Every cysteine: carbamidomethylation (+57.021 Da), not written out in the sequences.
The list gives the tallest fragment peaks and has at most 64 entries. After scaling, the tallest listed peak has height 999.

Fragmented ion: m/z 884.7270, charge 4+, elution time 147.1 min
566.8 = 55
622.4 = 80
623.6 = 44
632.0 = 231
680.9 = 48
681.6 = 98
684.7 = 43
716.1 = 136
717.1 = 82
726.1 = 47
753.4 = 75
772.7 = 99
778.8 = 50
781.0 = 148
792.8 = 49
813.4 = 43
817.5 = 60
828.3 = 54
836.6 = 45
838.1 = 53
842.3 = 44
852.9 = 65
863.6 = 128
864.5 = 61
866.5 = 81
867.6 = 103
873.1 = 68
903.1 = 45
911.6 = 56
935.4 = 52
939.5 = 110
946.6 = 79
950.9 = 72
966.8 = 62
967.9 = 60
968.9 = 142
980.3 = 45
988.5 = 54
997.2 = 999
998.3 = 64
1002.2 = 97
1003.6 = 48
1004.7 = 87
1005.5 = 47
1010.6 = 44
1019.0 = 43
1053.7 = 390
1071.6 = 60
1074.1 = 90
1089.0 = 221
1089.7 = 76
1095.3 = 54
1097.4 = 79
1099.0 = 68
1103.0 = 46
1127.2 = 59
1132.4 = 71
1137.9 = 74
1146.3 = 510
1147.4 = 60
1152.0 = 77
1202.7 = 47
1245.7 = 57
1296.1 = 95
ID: VK[Label:13C(6)15N(2)]LEDQPQWINALGDFIQAVPER[Label:13C(6)15N(4)]VDALVMSK[Label:13C(6)15N(2)] [65%]; alternatively VK[Label:13C(6)15N(2)]LEDQPQWLNALGDFIQAVPER[Label:13C(6)15N(4)]VDALVMSK[Label:13C(6)15N(2)] [25%]
Neutral mass: 3534.879 Da
Assignments (best match): 632.0 (y11++); 681.6 (y12++); 716.1 (b12++); 753.4 (y7-H2O); 772.7 (b13++); 781.0 (y14++); 939.5 (y25+++); 946.6 (b8); 968.9 (y17++); 997.2 (y18++); 1053.7 (y19++); 1089.0 (y20++); 1146.3 (y21++); 1202.7 (y22++); 1296.1 (y23++)

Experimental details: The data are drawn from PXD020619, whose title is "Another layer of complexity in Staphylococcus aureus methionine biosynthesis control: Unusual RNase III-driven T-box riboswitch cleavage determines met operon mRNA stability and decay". Sample from Staphylococcus aureus subsp. aureus str. Newman. Peptides were generated by digestion with trypsin. The technique used to fragment the peptides was CID. Fragments were measured at unit resolution, so match them within 0.5 m/z.